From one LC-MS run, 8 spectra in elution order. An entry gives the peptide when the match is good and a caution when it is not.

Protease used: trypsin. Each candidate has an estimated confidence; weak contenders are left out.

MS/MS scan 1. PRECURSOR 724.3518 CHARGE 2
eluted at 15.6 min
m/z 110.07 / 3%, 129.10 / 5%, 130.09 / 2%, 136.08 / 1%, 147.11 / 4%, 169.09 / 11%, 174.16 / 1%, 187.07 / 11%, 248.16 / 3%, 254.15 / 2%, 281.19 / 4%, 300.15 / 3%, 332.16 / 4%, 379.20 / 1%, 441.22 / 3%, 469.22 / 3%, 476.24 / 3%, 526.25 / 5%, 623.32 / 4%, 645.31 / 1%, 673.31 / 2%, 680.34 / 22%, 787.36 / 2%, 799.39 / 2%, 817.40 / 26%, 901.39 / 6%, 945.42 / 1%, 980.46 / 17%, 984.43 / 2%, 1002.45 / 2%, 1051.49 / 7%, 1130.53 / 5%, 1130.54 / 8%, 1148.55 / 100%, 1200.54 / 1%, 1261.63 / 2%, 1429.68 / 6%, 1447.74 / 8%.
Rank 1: EGIPAYHGFGGNTK
How sure: 0.99
Alternatives: none in contention
Ion assignments: immonium H = 110.07, y1-H2O = 129.10, y1-NH3 = 130.09, immonium Y = 136.08, y1 = 147.11, b2 = 187.07, y2 = 248.16, b3 = 300.15, y7-NH3(2+) = 332.16, b4-H2O = 379.20, int PAYH = 469.22, y5 = 476.24, y10(2+) = 526.25, y6 = 623.32, int PAYHGF = 673.31, y7 = 680.34, y8-H2O = 799.39, y8 = 817.40, y9 = 980.46, y10 = 1051.49, y11-H2O = 1130.54, y11 = 1148.55, b12 = 1200.54, y12 = 1261.63

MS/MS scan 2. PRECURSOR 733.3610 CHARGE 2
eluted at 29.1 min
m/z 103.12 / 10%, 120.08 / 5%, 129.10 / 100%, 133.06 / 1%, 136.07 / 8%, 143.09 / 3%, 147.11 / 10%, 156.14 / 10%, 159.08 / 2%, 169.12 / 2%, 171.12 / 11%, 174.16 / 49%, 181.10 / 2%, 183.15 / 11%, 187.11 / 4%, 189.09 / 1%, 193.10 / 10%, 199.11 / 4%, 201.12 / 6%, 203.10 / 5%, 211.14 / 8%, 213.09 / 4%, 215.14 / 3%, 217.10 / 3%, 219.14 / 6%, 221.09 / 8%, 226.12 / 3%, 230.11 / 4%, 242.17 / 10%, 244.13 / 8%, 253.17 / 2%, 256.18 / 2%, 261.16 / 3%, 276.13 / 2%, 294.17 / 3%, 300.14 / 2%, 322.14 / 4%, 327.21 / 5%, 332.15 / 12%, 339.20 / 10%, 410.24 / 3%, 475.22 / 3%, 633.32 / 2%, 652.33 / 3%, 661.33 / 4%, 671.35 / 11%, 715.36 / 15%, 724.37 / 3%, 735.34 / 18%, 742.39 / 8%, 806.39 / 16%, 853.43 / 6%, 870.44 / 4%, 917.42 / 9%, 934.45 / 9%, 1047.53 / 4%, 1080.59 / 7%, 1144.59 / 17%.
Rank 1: GYTPLQAPVM(+15.99)MNK
How sure: 0.50
Alternatives: GYTPLQAPVMM(+15.99)NK (prob. 0.45)
The site of the modification is ambiguous.
Ion assignments (first sequence): y1-H2O = 129.10, immonium Y = 136.07, a2 = 193.10, b2 = 221.09, y2-NH3 = 244.13, y2 = 261.16, b3 = 322.14, int PLQ = 339.20, int PLQA = 410.24, y6-CH4SO = 671.35, prec-H2O(2+) = 724.37, y6 = 735.34, y7-CH4SO = 742.39, y7 = 806.39, y8-NH3 = 917.42, y8 = 934.45, y9 = 1047.53, y10-CH4SO = 1080.59, y10 = 1144.59

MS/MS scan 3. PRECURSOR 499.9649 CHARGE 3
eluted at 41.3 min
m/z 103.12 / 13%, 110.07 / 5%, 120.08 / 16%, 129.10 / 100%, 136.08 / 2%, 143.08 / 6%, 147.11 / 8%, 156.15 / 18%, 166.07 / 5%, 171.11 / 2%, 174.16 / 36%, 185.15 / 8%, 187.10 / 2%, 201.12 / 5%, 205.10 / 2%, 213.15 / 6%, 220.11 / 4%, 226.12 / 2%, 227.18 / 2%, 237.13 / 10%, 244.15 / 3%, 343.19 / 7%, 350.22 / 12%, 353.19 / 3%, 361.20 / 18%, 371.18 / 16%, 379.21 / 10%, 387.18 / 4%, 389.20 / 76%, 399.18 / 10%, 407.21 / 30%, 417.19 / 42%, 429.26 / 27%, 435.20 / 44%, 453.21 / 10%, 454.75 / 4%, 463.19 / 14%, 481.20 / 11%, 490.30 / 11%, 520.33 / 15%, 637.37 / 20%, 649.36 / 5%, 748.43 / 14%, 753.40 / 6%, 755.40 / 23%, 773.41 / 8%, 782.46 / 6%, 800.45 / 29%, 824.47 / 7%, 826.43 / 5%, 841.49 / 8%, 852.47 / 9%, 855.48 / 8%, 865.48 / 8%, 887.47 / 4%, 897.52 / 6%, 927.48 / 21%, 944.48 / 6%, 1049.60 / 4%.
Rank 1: VHLVAIDIFTNKK
How sure: 0.90
Alternatives: none in contention
Ion assignments: immonium H = 110.07, immonium F = 120.08, y1-H2O = 129.10, y1 = 147.11, b2 = 237.13, b3 = 350.22, y4 = 490.30, b5 = 520.33, y5 = 637.37, b7 = 748.43, y7 = 865.48, y9 = 1049.60

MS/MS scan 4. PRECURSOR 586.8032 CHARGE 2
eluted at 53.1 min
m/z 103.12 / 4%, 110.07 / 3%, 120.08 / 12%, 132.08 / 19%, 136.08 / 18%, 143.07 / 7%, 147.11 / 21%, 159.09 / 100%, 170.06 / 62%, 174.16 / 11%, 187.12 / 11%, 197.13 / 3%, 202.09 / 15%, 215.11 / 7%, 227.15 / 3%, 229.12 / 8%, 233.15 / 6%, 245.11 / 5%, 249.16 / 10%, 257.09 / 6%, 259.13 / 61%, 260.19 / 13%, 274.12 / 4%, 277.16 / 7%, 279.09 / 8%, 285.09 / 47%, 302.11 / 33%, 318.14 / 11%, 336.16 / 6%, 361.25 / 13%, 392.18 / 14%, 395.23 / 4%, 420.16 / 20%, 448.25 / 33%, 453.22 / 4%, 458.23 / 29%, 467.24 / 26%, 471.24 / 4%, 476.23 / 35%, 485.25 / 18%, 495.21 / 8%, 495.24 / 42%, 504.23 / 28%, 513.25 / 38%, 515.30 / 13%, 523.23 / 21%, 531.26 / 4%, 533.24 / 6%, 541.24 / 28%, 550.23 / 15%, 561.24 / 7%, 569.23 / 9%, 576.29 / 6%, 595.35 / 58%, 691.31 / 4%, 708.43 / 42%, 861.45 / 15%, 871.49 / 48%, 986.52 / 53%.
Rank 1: WDYIFSTIK
How sure: 0.99
Alternatives: none in contention
Ion assignments: immonium F = 120.08, immonium Y = 136.08, y1 = 147.11, immonium W = 159.09, y2 = 260.19, a2 = 274.12, b2 = 302.11, int FST-H2O = 318.14, int FST = 336.16, y3 = 361.25, int DYI = 392.18, y8-NH3(2+) = 485.25, y5 = 595.35, y6 = 708.43, y7 = 871.49, y8 = 986.52

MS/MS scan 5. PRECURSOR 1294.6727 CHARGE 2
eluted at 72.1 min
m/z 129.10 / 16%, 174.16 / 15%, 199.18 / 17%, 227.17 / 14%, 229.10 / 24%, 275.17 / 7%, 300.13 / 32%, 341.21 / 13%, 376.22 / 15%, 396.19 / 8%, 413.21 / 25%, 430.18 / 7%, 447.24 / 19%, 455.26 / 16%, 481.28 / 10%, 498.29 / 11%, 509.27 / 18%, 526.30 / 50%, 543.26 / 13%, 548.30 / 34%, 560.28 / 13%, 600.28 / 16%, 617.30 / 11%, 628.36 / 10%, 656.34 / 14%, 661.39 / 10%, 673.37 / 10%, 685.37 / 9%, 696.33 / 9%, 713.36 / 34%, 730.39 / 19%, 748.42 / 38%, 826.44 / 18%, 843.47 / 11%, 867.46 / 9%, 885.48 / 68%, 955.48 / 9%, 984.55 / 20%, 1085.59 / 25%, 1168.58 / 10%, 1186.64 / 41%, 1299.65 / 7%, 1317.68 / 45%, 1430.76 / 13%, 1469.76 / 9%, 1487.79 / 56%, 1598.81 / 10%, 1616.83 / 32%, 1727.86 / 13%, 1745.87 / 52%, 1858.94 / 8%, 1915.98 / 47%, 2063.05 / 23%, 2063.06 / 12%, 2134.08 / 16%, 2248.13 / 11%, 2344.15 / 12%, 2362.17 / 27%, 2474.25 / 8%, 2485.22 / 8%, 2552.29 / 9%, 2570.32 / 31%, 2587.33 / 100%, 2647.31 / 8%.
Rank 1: IINNAFGIEEGLMTTVHSITATQK
How sure: 0.99
Alternatives: none in contention
Ion assignments: y1-H2O = 129.10, a2 = 199.18, b2 = 227.17, int NN = 229.10, y2 = 275.17, int NNA = 300.13, b3 = 341.21, y3 = 376.22, int INNA = 413.21, b4 = 455.26, b5-NH3 = 509.27, b5 = 526.30, y5 = 548.30, b6-NH3 = 656.34, y6 = 661.39, b6 = 673.37, b7-NH3 = 713.36, b7 = 730.39, y7 = 748.42, b8-NH3 = 826.44, b8 = 843.47, y8-H2O = 867.46, y8 = 885.48, b9-NH3 = 955.48, y9 = 984.55, y10 = 1085.59, y11 = 1186.64, y12 = 1317.68, y13 = 1430.76, y14 = 1487.79, y15-H2O = 1598.81, y15 = 1616.83, y16-H2O = 1727.86, y16 = 1745.87, y17 = 1858.94, y18 = 1915.98, y19 = 2063.05, y20 = 2134.08, y21 = 2248.13, y22-H2O = 2344.15, y22 = 2362.17

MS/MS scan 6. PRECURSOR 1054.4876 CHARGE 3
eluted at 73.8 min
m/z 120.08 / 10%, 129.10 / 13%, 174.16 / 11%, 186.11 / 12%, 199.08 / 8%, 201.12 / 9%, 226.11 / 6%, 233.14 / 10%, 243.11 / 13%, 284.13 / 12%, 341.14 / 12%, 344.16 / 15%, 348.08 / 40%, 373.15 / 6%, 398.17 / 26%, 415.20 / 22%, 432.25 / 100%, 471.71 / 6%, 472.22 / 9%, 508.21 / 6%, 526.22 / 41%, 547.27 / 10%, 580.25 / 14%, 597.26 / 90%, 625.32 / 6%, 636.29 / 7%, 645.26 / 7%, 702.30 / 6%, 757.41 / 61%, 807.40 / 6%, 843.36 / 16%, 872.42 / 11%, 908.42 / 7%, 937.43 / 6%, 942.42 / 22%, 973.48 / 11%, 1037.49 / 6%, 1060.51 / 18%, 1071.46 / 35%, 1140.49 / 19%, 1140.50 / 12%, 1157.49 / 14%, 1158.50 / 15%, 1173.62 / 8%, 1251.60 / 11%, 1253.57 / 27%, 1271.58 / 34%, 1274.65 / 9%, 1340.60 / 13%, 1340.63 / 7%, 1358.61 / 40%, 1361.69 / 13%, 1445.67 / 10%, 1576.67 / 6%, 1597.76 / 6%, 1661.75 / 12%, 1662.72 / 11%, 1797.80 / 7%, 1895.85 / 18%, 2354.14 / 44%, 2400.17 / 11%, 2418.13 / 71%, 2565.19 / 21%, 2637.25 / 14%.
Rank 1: (-17.03)-QATGGQAFPQM(+15.99)VFDHWSTLSTDPLDPSTK
How sure: 0.98
Alternatives: none in contention
Ion assignments: int LS = 201.12, b3 = 284.13, b4 = 341.14, int TGGQ = 344.16, b5 = 398.17, y4 = 432.25, int PQM(+15.99)V = 472.22, b6-H2O = 508.21, b6 = 526.22, y5 = 547.27, b7-NH3 = 580.25, b7 = 597.26, y7 = 757.41, y8 = 872.42, y9 = 973.48, y10 = 1060.51, y11 = 1173.62, y12 = 1274.65, y13 = 1361.69, y21-CH4SO = 2354.14, y21 = 2418.13, y22 = 2565.19

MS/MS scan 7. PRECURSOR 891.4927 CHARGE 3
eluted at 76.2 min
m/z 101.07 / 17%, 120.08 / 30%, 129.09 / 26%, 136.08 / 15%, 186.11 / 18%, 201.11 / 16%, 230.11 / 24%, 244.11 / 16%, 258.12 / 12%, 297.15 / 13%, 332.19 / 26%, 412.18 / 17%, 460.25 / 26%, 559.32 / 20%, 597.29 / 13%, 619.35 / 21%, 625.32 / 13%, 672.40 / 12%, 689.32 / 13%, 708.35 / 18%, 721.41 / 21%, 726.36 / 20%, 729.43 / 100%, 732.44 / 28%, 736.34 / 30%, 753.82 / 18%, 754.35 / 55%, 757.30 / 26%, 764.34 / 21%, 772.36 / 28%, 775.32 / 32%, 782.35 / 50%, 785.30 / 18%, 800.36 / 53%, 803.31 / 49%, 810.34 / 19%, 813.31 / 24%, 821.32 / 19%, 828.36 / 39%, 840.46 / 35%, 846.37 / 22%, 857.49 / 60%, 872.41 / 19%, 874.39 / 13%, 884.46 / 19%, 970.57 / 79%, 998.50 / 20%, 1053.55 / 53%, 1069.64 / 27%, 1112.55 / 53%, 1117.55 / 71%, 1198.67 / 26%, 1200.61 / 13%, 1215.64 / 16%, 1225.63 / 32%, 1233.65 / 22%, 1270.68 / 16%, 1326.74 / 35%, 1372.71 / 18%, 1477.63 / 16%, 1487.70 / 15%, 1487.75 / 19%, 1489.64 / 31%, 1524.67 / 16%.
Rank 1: DKYVLITGAGAGSIGAEVLQGLVQGGAK
How sure: 0.90
Alternatives: none in contention
Ion assignments: immonium Q = 101.07, immonium Y = 136.08, int TGA = 230.11, y4 = 332.19, y5 = 460.25, y6 = 559.32, b5 = 619.35, y7 = 672.40, y8 = 729.43, b6 = 732.44, y9-NH3 = 840.46, y9 = 857.49, y10 = 970.57, y11 = 1069.64, y12 = 1198.67, b13-H2O = 1215.64, b13 = 1233.65, y27-NH3(2+) = 1270.68, y14 = 1326.74

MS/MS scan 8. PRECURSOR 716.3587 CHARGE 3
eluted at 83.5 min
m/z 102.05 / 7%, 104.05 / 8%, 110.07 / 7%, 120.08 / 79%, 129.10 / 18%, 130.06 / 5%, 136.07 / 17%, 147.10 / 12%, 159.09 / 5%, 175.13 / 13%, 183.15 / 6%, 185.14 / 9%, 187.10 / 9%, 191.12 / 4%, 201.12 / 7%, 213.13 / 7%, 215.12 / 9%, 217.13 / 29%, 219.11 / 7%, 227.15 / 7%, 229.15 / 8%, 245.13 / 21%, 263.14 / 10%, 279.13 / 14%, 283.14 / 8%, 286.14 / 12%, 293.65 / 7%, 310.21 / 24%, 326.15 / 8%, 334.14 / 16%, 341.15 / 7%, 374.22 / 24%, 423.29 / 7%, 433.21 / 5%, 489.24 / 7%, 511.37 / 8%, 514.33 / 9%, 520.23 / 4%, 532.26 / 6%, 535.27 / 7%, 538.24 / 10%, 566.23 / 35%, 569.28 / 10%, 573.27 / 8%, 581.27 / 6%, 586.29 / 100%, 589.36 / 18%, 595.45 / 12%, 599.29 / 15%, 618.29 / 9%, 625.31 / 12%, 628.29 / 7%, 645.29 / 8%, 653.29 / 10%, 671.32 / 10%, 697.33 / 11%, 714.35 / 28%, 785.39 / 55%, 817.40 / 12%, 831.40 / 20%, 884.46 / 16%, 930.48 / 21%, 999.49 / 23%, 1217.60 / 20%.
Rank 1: MLIGMVDAVFADVAQPDQAR
How sure: 0.99
Alternatives: none in contention
Ion assignments: immonium M = 104.05, immonium F = 120.08, int FA-CO = 191.12, int FA = 219.11, b2 = 245.13, int VDA = 286.14, y5(2+) = 293.65, int FAD = 334.14, int QPD = 341.15, y3 = 374.22, int DAVF = 433.21, y4 = 489.24, y5-NH3 = 569.28, y5 = 586.29, y6-NH3 = 697.33, y6 = 714.35, y7 = 785.39, b8 = 831.40, y8 = 884.46, b9 = 930.48, y9 = 999.49, y11 = 1217.60